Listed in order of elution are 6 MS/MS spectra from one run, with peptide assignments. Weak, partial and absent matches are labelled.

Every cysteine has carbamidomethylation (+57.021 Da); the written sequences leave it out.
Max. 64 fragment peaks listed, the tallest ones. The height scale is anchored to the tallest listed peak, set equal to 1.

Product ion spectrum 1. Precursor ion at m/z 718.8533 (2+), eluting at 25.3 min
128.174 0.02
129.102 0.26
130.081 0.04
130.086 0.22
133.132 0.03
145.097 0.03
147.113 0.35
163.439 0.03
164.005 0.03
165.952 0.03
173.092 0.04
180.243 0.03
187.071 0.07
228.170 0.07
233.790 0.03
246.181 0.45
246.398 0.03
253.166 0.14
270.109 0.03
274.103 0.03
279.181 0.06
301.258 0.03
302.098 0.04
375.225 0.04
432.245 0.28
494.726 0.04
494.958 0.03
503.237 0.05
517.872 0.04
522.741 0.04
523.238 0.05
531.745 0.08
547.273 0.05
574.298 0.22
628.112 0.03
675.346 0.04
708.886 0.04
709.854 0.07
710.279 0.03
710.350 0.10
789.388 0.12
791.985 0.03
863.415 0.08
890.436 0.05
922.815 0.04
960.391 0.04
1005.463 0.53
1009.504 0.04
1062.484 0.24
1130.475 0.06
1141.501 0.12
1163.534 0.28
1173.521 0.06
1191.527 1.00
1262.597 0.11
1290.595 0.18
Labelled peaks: 129.10 -> y(1)-H2O | 130.09 -> y(1)-NH3 | 147.11 -> y(1) | 187.07 -> int GE | 228.17 -> y(2)-H2O | 246.18 -> y(2) | 274.10 -> int TDG | 279.18 -> b(2)-NH3 | 302.10 -> int DGE | 375.23 -> y(3) | 432.25 -> y(4) | 494.73 -> b(8)-NH3++ | 503.24 -> b(8)++ | 522.74 -> b(9)-H2O++ | 523.24 -> b(9)-NH3++ | 531.75 -> b(9)++ | 547.27 -> y(5) | 574.30 -> b(4) | 675.35 -> b(5) | 709.85 -> p-H2O++ | 710.35 -> p-H2O++ iso1 | 789.39 -> b(6) | 863.42 -> y(8) | 890.44 -> b(7) | 1005.46 -> b(8) | 1062.48 -> b(9) | 1141.50 -> y(10) | 1163.53 -> a(10) | 1173.52 -> b(10)-H2O | 1191.53 -> b(10) | 1262.60 -> a(11) | 1290.60 -> b(11)
Best match: (+26.02)-LRYDTNTDGEVK (0.85)
Calculated monoisotopic mass: 1435.6943 Da

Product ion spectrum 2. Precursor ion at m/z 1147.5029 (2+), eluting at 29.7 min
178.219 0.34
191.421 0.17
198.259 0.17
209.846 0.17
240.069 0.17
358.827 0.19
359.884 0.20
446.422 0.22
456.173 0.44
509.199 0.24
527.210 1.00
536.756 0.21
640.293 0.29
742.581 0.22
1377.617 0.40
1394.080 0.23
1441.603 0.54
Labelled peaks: 456.17 -> b(4) | 509.20 -> b(5)-H2O | 527.21 -> b(5) | 640.29 -> b(6) | 1441.60 -> y(14)
Best match: (+26.02)-EDGQAIVNPGYENNQM(+15.99)SGGSGK (0.25); (+26.02)-EDGQAIVNP(+15.99)GYENNQMSGGSGK (0.10)
Same sequence; the site is what is uncertain.

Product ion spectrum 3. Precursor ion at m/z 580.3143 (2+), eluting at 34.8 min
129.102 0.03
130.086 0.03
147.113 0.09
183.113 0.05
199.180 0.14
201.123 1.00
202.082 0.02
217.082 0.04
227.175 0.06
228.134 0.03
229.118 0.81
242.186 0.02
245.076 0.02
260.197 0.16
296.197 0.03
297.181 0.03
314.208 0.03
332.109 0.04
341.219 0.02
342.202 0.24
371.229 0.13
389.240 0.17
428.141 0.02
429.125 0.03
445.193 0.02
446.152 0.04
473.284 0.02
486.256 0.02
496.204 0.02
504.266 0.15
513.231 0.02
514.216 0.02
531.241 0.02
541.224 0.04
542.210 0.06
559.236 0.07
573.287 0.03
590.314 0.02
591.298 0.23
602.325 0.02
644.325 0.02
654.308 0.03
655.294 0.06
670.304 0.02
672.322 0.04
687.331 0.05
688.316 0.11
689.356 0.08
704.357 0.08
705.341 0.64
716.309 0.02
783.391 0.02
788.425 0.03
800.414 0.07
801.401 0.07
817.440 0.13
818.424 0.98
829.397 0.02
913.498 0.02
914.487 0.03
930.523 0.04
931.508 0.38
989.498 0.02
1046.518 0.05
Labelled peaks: 129.10 -> y(1)-H2O | 130.09 -> y(1)-NH3 | 147.11 -> y(1) | 199.18 -> int LI-CO | 201.12 -> a(2) | 202.08 -> int NS | 217.08 -> int N(+0.98)E-CO | 227.18 -> int LI | 228.13 -> int LN | 229.12 -> b(2) | 242.19 -> y(2)-H2O | 245.08 -> int N(+0.98)E | 260.20 -> y(2) | 314.21 -> a(3) | 332.11 -> int SN(+0.98)E | 341.22 -> int ILN | 342.20 -> b(3) | 371.23 -> y(3)-H2O | 389.24 -> y(3) | 445.19 -> int SN(+0.98)EI | 446.15 -> int NSN(+0.98)E | 486.26 -> y(4)-H2O | 504.27 -> y(4) | 573.29 -> y(5)-H2O | 591.30 -> y(5) | 687.33 -> y(6)-H2O | 688.32 -> y(6)-NH3 | 705.34 -> y(6) | 800.41 -> y(7)-H2O | 801.40 -> y(7)-NH3 | 818.42 -> y(7) | 913.50 -> y(8)-H2O | 914.49 -> y(8)-NH3 | 931.51 -> y(8)
Best match: DLILNSN(+0.98)EIK (0.99)
Calculated monoisotopic mass: 1158.6132 Da

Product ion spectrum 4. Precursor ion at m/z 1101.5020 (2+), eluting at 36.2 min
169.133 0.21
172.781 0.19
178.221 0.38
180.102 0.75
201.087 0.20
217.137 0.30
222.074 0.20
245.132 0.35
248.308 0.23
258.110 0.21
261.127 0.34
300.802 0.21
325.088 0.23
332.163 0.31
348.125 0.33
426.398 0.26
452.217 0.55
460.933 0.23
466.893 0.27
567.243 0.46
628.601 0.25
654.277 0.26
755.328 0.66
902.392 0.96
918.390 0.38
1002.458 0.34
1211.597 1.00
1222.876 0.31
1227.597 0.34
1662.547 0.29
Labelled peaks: 201.09 -> int AE | 258.11 -> int QE | 261.13 -> b(2) | 332.16 -> b(3) | 348.13 -> int M(+15.99)AE | 452.22 -> y(4) | 567.24 -> y(5) | 654.28 -> y(6) | 755.33 -> y(7) | 902.39 -> y(8) | 1211.60 -> y(11)
Best match: IM(+15.99)AEGQETDPIVFTSN(+0.98)SSMK (0.90)
Calculated monoisotopic mass: 2200.9868 Da

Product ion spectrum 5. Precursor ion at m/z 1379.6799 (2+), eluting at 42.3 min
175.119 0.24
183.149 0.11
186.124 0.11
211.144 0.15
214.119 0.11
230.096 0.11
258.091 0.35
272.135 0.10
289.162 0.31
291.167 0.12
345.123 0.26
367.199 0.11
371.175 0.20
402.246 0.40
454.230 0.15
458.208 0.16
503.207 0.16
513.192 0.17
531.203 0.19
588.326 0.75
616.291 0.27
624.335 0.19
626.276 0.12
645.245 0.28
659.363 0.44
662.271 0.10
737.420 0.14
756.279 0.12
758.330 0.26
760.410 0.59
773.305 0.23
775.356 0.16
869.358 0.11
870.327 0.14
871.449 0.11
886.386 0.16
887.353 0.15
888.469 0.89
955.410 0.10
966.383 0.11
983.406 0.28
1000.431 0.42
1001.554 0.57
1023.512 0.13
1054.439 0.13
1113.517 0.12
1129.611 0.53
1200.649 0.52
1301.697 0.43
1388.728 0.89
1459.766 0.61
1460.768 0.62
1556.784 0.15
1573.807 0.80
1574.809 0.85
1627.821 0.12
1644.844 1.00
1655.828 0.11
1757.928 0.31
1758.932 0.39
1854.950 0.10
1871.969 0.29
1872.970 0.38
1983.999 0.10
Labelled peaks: 175.12 -> y(1) | 183.15 -> a(2) | 211.14 -> b(2) | 230.10 -> int PC-CO | 258.09 -> int PC | 272.14 -> y(2)-NH3 | 289.16 -> y(2) | 345.12 -> int PCS | 371.18 -> b(3) | 402.25 -> y(3) | 458.21 -> b(4) | 531.20 -> int PCSW | 588.33 -> y(4) | 626.28 -> b(5)-H2O | 645.25 -> int PCSWN | 659.36 -> y(5) | 758.33 -> b(6) | 760.41 -> y(6) | 773.31 -> int PCSWNQ | 869.36 -> b(7)-NH3 | 871.45 -> y(7)-NH3 | 886.39 -> b(7) | 888.47 -> y(7) | 983.41 -> b(8)-NH3 | 1000.43 -> b(8) | 1001.55 -> y(8) | 1113.52 -> b(9) | 1129.61 -> y(9) | 1200.65 -> y(10) | 1301.70 -> y(11) | 1388.73 -> y(12) | 1459.77 -> y(13) | 1460.77 -> y(13) iso1 | 1556.78 -> y(14)-NH3 | 1573.81 -> y(14) | 1574.81 -> y(14) iso1 | 1627.82 -> y(15)-NH3 | 1644.84 -> y(15) | 1757.93 -> y(16) | 1758.93 -> y(16) iso1 | 1854.95 -> y(17)-NH3 | 1871.97 -> y(17) | 1872.97 -> y(17) iso1
Best match: IPCSWNQNLANASTAQIQTAWLNR picked at isotope +1 (0.99)
Calculated monoisotopic mass: 2756.3453 Da

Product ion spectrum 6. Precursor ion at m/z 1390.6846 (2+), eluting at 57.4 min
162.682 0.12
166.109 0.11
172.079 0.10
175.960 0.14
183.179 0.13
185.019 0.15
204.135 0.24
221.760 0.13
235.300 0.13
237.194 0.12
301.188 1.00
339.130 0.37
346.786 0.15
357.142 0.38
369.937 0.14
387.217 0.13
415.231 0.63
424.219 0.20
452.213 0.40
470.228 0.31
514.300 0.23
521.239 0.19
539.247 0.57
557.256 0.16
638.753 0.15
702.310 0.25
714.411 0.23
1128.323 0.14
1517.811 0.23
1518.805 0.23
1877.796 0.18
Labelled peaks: 204.14 -> y(2) | 301.19 -> y(3) | 339.13 -> b(4)-H2O | 357.14 -> b(4) | 415.23 -> y(4) | 452.21 -> b(5)-H2O | 470.23 -> b(5) | 514.30 -> y(5) | 539.25 -> b(6)-H2O | 557.26 -> b(6) | 702.31 -> b(7)-H2O | 714.41 -> y(7) | 1517.81 -> y(14) | 1518.81 -> y(14) iso1
Best match: TN(-17.03)GTISYLSDDLSIENNVFSLVNPGK (0.35)

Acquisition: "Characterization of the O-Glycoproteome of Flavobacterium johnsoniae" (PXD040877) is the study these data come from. Sample species: Flavobacterium johnsoniae UW101. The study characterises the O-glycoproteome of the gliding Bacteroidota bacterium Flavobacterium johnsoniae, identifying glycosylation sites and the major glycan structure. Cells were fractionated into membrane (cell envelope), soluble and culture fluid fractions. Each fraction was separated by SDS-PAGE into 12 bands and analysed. Sample conditions: strain: UW101; extract: SDS-PAGE gel bands, trypsin digest. Proteolytic enzyme: trypsin. These spectra were measured on Orbitrap Fusion Lumos.